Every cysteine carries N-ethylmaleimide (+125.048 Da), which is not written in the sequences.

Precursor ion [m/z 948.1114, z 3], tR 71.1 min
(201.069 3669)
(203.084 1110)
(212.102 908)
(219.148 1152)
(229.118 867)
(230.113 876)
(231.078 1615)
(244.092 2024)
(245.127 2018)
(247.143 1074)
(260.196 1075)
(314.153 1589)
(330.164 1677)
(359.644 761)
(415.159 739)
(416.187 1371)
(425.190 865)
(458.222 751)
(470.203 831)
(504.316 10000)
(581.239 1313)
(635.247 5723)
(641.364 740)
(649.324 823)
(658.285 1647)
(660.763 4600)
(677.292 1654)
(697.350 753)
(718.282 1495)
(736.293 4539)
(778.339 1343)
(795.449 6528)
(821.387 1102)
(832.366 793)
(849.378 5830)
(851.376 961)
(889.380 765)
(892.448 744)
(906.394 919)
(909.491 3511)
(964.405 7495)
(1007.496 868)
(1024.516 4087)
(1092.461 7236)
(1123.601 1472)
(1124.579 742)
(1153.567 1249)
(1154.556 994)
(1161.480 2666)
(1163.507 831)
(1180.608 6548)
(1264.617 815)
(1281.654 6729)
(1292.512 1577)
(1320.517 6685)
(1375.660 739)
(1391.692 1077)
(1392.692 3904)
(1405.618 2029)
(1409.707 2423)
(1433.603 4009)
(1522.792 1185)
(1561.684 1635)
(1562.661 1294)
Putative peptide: M(ox)T(-h2o)PSGYTLDQCIQTGVDNPGHPFIK
Match probability: 65%
Competing matches: M(ox)TPSGYT(-h2o)LDQCIQTGVDNPGHPFIK 10%; M(ox)TPS(-h2o)GYTLDQCIQTGVDNPGHPFIK 10%; another sequence or form 15%
The peaks do not settle the modification site.
Precursor neutral mass: 2841.312 Da
Matched peaks (best match): 504.316 -> y4, 964.405 -> b9, 1092.461 -> b10, 1281.654 -> y12, 1320.517 -> b11, 1180.608 -> y11, 795.449 -> y7, 849.378 -> b8, 635.247 -> b6, 736.293 -> b7, 1024.516 -> y9, 1433.603 -> b12, 1392.692 -> y13-NH3, 909.491 -> y8, 1161.480 -> b21-NH3^2, 1409.707 -> y13, 244.092 -> internal DQ, 245.127 -> internal PF, 330.164 -> internal TLD, 231.078 -> b2, 718.282 -> b7-H2O, 1522.792 -> y14, 203.084 -> a2, 821.387 -> a8, 1391.692 -> y13-H2O, 260.196 -> y2, 212.102 -> internal NP, 230.113 -> internal QT, 1007.496 -> y9-NH3, 229.118 -> internal LD, 470.203 -> internal QCI, 1264.617 -> y12-NH3, 458.222 -> internal TLDQ, 415.159 -> b4

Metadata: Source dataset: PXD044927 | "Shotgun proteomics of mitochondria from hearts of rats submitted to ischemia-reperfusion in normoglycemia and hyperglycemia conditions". Taxonomy: Rattus norvegicus. Sample conditions: material: cardiac mitochondria; treatment: ex vivo ischemia-reperfusion; medium: hyperglycemic Krebs-Henseleit buffer. Digestion: trypsin. Instrument = Q Exactive HF.